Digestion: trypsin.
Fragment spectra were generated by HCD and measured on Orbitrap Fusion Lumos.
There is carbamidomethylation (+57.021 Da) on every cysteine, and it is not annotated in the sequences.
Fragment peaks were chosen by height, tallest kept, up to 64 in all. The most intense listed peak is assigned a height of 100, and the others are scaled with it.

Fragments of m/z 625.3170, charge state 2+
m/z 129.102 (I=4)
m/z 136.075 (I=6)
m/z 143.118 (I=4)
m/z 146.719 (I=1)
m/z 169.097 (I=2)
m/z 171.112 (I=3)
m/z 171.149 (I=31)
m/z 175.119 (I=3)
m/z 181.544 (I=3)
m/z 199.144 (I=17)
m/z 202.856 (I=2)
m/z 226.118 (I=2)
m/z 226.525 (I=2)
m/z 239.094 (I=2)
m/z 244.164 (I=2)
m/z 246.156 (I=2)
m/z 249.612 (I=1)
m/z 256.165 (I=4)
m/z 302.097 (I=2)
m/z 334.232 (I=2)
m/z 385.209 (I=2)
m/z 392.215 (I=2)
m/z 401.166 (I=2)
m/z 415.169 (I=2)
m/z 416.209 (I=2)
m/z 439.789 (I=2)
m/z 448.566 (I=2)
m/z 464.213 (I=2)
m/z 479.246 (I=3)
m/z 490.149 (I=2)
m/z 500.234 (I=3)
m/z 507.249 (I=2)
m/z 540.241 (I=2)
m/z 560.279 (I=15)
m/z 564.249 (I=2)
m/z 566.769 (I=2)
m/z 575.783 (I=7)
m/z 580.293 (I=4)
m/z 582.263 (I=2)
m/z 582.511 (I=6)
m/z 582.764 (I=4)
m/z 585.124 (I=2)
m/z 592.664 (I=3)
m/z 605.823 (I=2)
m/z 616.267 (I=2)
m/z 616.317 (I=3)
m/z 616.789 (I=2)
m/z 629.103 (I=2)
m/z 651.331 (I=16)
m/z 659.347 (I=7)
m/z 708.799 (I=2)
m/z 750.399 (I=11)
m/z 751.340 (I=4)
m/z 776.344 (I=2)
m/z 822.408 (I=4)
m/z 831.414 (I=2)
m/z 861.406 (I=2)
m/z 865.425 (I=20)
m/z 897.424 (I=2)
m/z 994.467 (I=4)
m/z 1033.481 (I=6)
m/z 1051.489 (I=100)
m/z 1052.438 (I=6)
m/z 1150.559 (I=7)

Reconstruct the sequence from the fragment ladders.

The precursor has m/z 625.3170 and charge 2+, which gives a neutral mass of 1248.619 Da.

y series | from C-terminus | start H2O + H+ (19.018):
y ion 392.215: +373.197 = a stretch that the mass alone does not identify
y ion 479.246: +87.031 = S
y ion 580.293: +101.047 = T
y ion 651.331: +71.038 = A
y ion 750.399: +99.068 = V
y ion 865.425: +115.026 = D
y ion 994.467: +129.042 = E
y ion 1051.489: +57.022 = G
y ion 1150.559: +99.070 = V
MH+ - last y ion: 99.07 = V

b ions in order from the N-terminus, measured from a proton (1.007):
b2 199.144: +198.137 = tentatively V + V
b3 256.165: +57.021 = G
b4 385.209: +129.044 = E
b5 500.234: +115.025 = D

What the steps support is VVGEDVATS[373.197 Da]; they leave the rest open.

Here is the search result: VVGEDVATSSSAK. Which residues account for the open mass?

SSAK accounts for the 373.197 gap (calc. 373.196).
Its calculated mass is 1248.620 Da, and the precursor gives 1248.619.

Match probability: 0.99
Peak assignments: 129.10 y1-H2O, 143.12 VA-CO internal, 171.11 VA internal, 171.15 a2, 199.14 b2, 256.17 b3, 302.10 GED internal, 385.21 b4, 392.22 y4, 401.17 VGED internal, 479.25 y5, 500.23 b5, 575.78 y12(2+), 580.29 y6, 616.32 precursor-H2O(2+), 651.33 y7, 750.40 y8, 865.43 y9, 994.47 y10, 1033.48 y11-H2O, 1051.49 y11, 1150.56 y12